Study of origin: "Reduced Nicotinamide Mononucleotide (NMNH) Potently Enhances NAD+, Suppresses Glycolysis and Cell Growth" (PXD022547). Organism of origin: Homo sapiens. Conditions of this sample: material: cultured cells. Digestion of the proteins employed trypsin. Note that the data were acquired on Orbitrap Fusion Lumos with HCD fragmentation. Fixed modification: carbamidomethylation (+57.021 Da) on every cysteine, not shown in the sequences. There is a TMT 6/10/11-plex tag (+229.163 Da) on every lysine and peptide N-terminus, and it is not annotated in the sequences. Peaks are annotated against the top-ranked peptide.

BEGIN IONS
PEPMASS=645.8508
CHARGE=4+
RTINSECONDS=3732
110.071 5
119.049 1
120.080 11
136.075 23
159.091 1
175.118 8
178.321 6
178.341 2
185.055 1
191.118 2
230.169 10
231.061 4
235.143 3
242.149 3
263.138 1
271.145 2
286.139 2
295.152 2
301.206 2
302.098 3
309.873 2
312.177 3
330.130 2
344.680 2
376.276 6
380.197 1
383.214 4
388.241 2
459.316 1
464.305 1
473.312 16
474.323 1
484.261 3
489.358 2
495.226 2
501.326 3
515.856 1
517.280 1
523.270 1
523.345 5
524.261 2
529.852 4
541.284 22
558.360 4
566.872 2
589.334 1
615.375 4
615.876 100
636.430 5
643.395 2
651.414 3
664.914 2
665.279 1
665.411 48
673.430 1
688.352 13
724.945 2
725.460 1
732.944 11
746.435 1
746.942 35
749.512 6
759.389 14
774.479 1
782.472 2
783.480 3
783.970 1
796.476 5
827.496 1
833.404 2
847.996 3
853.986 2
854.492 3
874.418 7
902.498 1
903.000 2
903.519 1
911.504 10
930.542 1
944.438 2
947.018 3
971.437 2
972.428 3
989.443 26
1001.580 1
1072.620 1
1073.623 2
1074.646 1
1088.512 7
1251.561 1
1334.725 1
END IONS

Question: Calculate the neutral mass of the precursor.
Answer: 2579.374 Da, from (m/z − 1.00728) × 4.

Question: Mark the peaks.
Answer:
| m/z | ion |
|---|---|
| 175.118 | y1 +R |
| 312.177 | y2 +H |
| 383.214 | y3 +A |
| 484.261 | y4 +T |
| 541.284 | y5 +G |
| 271.145 | y5++ |
| 688.352 | y6 +F |
| 344.680 | y6++ |
| 759.389 | y7 +A |
| 380.197 | y7++ |
| 874.418 | y8 +D |
| 989.443 | y9 +N(deam) |
| 495.226 | y9++ |
| 1088.512 | y10 +V |
| 301.206 | b1 +A |
| 388.241 | b2 +S |
| 501.326 | b3 +L |
| 473.312 | b5++ +SK |
| 529.852 | b6++ +L |
| 558.360 | b7++ +G |
| 615.876 | b8++ +D |
| 665.411 | b9++ +V |
| 746.942 | b10++ +Y |
| 796.476 | b11++ +V |
| 853.986 | b12++ +N(deam) |
| 911.504 | b13++ +D |
| 947.018 | b14++ +A |
| 295.152 | y2-NH3 |
| 523.270 | y5-H2O |
| 524.261 | y5-NH3 |
| 971.437 | y9-H2O |
| 464.305 | b5-H2O++ |
| 902.498 | b13-H2O++ |
| 231.061 | internal N(deam)D |
| 235.143 | internal VY-CO |
| 263.138 | internal VY |
| 286.139 | internal LGD |
| 302.098 | internal N(deam)DA |
| 330.130 | internal VN(deam)D |
| 643.395 | internal KLGD |
| 110.071 | imm H |
| 120.080 | imm F |
| 136.075 | imm Y |
| 230.169 | intact tag |
| 854.492 | b12++ iso1 |
| 903.000 | b13-H2O++ iso1 |

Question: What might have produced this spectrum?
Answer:
* ASLSKLGDVYVN(deam)DAFGTAHR - 0.99

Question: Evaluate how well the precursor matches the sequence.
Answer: The calculated m/z is 645.8510, so the error is -0.3 ppm.

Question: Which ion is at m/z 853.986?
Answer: m/z 853.986 corresponds to b12++, i.e. the first 12 residues (ASLSKLGDVYVN), charge 2+.

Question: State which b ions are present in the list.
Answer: b1, b2, b3, b5, b6, b7, b8, b9, b10, b11, b12, b13 and b14.

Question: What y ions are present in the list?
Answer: y1, y2, y3, y4, y5, y6, y7, y8, y9 and y10.